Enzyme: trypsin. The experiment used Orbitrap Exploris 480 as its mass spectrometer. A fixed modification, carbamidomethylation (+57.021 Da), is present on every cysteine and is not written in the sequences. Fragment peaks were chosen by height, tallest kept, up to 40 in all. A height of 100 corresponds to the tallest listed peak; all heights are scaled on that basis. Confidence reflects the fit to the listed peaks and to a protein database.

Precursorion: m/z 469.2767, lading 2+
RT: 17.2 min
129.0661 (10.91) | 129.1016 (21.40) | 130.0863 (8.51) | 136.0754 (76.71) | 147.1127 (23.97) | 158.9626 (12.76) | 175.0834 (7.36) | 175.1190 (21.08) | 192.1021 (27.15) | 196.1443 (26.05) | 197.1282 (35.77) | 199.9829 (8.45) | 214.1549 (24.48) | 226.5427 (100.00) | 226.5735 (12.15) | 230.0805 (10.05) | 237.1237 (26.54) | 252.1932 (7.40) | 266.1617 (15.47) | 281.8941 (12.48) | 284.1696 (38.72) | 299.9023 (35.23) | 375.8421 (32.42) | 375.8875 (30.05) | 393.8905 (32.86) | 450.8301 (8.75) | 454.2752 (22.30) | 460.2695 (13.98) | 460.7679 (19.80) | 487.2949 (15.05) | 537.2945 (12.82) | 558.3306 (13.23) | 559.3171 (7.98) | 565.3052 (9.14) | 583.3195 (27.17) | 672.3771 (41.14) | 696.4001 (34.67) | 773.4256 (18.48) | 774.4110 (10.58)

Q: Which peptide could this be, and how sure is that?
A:
#1 QIIEAVHK (prob. 99%)

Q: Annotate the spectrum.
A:
y1	147.11
y2	284.17
y4	454.28
y5	583.32
y6	696.40
y1-H2O	129.10
y1-NH3	130.09
y2-H2O	266.16
y5-H2O	565.31
b5-H2O	537.29
b7-H2O	773.43
b7-NH3	774.41
a2	214.15
prec-H2O(2+)	460.27
prec-NH3(2+)	460.77

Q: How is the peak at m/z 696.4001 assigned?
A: The ion y6 gives the peak at m/z 696.4001; it corresponds to the last 6 residues (IEAVHK), charge 1+.

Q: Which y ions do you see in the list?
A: y1, y2, y4, y5 and y6.